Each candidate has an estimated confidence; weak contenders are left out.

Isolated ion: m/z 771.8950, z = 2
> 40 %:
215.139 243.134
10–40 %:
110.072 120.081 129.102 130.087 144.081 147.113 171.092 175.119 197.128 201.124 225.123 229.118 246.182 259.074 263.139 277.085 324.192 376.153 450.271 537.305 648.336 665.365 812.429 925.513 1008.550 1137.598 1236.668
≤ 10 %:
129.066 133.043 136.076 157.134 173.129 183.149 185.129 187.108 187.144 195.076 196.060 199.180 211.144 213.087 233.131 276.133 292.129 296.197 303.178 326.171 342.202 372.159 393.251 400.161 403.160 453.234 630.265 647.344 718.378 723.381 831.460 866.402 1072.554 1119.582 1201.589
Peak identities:
mz,ion
120.08,F immonium
129.10,y1-H2O
130.09,y1-NH3
147.11,y1
201.12,internal-VE-CO
215.14,a2
225.12,b2-H2O
229.12,internal-VE
243.13,b2
246.18,y2
259.07,internal-EM[Oxidation]-H2O
276.13,internal-FQ
277.09,internal-EM[Oxidation]
292.13,internal-SGF
324.19,b3-H2O
342.20,b3
376.15,internal-VEM[Oxidation]
393.25,y3
450.27,y4
453.23,b4-H2O
537.31,y5
647.34,y6-H2O
648.34,y6-NH3
665.37,y6
812.43,y7
925.51,y8
1008.55,y9-CH4SO
1072.55,y9
1137.60,y10-CH4SO
1201.59,y10
1236.67,y11-CH4SO
Ranked matches:
1. EIVEM[Oxidation]LFQSGFVK: 99%
Precursor error: -2.9 ppm; Matched intensity: 69%; Cleavages seen: 11 of 12; Precursor neutral mass: 1541.775 Da

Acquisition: Species listed for the study: Spodoptera frugiperda and Trichoplusia ni. Conditions of this sample: strain: Sf21; material: cells; extract: tryptic peptides, high pH reversed-phase prefractionated; method: MaxQuant Andromeda peak list, HCD FTMS. The digest was prepared with trypsin. Fragment m/z values are singly charged equivalents where a charge could be assigned, and as recorded otherwise.